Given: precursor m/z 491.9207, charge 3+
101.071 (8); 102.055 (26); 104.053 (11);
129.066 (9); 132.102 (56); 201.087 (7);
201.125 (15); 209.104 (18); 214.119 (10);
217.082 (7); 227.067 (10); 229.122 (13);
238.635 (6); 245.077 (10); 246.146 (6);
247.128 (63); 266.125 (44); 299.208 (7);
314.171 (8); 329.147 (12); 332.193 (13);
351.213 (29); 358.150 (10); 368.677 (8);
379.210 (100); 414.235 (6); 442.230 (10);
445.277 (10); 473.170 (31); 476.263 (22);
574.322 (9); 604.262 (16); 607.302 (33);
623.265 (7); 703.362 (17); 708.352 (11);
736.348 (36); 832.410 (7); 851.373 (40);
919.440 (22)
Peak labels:
y7	832.410
y8	919.440
b2	129.066
b4	329.147
b5	442.230
a2	101.071
a5	414.235
Imm-E	102.055
Proposed peptide: GAAEIISGEELEQK
Match confidence: probable, 90%
Formula: C62H104N16O25
Monoisotopic mass: 1472.7359 Da
Error: +3.0 ppm
Explained intensity: 13%
Bonds covered: 5 of 13
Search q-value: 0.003
Measured neutral mass: 1472.740 Da

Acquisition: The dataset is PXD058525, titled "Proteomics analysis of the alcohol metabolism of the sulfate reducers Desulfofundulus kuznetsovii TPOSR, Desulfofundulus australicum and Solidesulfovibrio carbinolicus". The sample: organism: Desulfofundulus kuznetsovii; strain: TPOSR; material: cells; genotype: wild type; treatment: electron donor: butanol; dose: 5 mM; medium: sulfate basal medium with cobalt and vitamin B12; time: mid-exponential phase; setting: 55 °C. enzyme=trypsin. Fragmentation by HCD; spectra measured on Orbitrap Exploris 480.